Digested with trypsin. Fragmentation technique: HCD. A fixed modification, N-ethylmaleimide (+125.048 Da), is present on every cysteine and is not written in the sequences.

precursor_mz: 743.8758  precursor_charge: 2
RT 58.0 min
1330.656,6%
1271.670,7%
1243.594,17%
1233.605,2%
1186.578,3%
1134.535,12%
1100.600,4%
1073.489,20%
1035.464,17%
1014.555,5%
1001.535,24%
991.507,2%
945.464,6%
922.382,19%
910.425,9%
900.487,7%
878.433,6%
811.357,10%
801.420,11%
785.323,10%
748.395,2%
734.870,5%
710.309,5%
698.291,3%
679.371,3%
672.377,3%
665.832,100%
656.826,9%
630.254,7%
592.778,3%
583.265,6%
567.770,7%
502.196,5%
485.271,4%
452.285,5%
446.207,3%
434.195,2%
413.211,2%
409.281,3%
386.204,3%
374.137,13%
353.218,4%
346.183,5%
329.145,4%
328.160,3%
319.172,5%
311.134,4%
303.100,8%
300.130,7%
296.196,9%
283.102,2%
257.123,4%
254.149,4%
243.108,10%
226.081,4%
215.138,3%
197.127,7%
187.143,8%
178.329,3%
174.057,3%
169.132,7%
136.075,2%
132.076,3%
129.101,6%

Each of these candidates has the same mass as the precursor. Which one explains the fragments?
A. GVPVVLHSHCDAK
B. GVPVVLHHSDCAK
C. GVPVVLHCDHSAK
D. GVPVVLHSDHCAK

Choice D, GVPVVLHSDHCAK.

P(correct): 0.99
Annotation:
- 129.10: a(2)
- 169.13: internal-VP-CO
- 197.13: internal-VP
- 254.15: b(3)
- 296.20: internal-VPV
- 353.22: b(4)
- 409.28: internal-PVVL
- 446.21: y(3)
- 452.29: b(5)
- 567.77: y(9)^2+
- 583.27: y(4)
- 656.83: y(11)-H2O^2+
- 665.83: y(11)^2+
- 698.29: y(5)
- 734.87: prec-H2O^2+
- 785.32: y(6)
- 922.38: y(7)
- 1035.46: y(8)
- 1134.54: y(9)
- 1233.61: y(10)
- 1330.66: y(11)